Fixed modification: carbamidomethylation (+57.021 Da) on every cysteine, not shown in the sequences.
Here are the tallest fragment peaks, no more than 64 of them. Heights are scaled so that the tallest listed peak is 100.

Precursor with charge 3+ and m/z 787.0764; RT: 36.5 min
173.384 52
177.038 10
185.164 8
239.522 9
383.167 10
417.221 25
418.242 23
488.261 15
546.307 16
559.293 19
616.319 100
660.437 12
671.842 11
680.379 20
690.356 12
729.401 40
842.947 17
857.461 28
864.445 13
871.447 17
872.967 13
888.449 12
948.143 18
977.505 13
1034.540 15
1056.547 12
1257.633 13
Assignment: QGNLLYQATLNSGAAQLGAAGAGGR (probable)
Formula: C99H163N33O34 | Calculated mass: 2358.2040 Da | Backbone bonds with an ion: 9 of 24 | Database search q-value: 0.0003 | From protein: Flagellar hook protein FlgE (flgE, A0A0D8FTH9) | Organism: Ferrimicrobium acidiphilum | Observed mass: 2358.207 Da | Stretches of unproven order: Q1-A8, T9-L10, N11-S12, G13-A15, G21-R25
Peak assignments:
y5+	417.221
y6+	488.261
y7+	559.293
y8+	616.319
y9+	729.401
y10+	857.461
b8-NH3+	871.447
b8+	888.449
y13+	1056.547
y15+	1257.633

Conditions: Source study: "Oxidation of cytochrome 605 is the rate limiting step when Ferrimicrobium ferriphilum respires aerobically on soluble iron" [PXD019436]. Derived from Ferrimicrobium acidiphilum DSM 19497. Recorded for this sample: strain: DSM 19497; material: cells. The proteins were cleaved with trypsin. For these measurements the instrument was Orbitrap Fusion and fragmentation was done by HCD.